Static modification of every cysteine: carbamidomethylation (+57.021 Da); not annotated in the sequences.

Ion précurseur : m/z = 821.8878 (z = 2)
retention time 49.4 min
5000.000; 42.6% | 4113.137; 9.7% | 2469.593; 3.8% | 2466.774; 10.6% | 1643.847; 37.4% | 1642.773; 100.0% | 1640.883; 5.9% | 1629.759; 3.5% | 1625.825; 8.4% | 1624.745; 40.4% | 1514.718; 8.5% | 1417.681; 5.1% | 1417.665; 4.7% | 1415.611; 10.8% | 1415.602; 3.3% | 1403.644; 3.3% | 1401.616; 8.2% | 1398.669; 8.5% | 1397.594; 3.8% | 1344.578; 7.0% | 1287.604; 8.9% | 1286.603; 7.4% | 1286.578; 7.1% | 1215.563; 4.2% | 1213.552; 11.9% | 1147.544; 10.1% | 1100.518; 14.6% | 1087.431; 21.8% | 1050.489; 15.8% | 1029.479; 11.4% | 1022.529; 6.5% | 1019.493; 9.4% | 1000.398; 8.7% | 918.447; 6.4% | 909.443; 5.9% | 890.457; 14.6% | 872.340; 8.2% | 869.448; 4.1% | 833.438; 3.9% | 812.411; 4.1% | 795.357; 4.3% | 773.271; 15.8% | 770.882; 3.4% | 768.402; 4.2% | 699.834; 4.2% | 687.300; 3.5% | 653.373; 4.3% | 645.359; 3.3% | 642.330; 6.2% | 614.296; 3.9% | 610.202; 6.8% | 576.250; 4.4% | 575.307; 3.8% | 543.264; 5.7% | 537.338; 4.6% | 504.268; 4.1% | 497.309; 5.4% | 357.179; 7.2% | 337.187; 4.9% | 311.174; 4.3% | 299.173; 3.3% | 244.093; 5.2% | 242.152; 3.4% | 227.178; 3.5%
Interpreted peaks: b2 242.152; b3 299.173; b5-NH3 576.250; y5 645.359; y7 833.438; y8 890.457; y9 1050.489; y10 1213.552; y11 1344.578; y12 1401.616; y13 1514.718
Possible peptides:
1) QIGMYCGSTELEVR 0.90
Modifications: only the fixed ones
Matched intensity: 13%
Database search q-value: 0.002
Neutral mass: 1641.761 Da
Stretches of unproven order: S8-T9, E10-R14

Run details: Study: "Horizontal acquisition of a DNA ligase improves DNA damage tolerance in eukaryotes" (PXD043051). The analysed material came from Adineta vaga. Conditions of this sample: material: whole animal soluble protein extract. Digestion protease: trypsin. Instrument of acquisition: timsTOF Pro.